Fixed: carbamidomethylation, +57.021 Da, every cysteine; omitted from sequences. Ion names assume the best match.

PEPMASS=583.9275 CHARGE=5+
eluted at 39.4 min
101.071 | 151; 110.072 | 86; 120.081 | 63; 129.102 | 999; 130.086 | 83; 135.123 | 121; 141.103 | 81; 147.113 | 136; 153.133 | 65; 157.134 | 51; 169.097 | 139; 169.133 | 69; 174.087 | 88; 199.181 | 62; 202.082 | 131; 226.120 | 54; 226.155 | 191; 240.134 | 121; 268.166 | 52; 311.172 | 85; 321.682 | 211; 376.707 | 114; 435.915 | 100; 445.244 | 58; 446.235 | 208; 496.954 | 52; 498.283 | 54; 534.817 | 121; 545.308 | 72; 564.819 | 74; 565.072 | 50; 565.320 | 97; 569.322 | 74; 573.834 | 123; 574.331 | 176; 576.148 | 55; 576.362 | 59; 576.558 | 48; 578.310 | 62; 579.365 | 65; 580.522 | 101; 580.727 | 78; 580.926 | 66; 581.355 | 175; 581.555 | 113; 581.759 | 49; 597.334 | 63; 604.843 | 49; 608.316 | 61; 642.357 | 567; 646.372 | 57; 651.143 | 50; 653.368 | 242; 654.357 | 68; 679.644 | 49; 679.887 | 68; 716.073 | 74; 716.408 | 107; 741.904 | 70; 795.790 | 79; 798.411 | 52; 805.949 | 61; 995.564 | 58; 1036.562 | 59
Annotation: y1 at 147.113, y5 at 446.235, y6 at 545.308, y7 at 642.357, y7²⁺ at 321.682, y10 at 995.564, y10²⁺ at 498.283, y12²⁺ at 569.322, y13²⁺ at 604.843, y14²⁺ at 653.368, y14³⁺ at 435.915, y25³⁺ at 795.790, b2 at 202.082, b8 at 798.411, b12²⁺ at 608.316, b15²⁺ at 741.904, b16²⁺ at 805.949, b22³⁺ at 716.073, y1-H2O at 129.102, y1-NH3 at 130.086, a2 at 174.087, p-NH3⁵⁺ at 580.522, int. PAA at 240.134, int. PAV at 268.166, int. PAAA at 311.172, imm. Q at 101.071, p-NH3⁵⁺ 13C at 580.727, p-NH3⁵⁺ 13C2 at 580.926, b22³⁺ 13C at 716.408
Shortlist:
- NSSNKPAVTTKSPAVKPAAAPKQPVGGGQK | 0.90
PTMs: none
Molecular formula: C126H215N39O40
Theoretical neutral mass: 2914.5989 Da
Mass error: +0.8 ppm
Intensity explained: 59%
Bond coverage: 14 of 29
Organism: Homo sapiens
Order not shown by the fragments: N1-S2, S3-K5, P6-V8, T9-S12, P13-V15, P21-K22, G26-Q29

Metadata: The origin of the sample is Homo sapiens. The sample was digested using trypsin. Fragmented using HCD.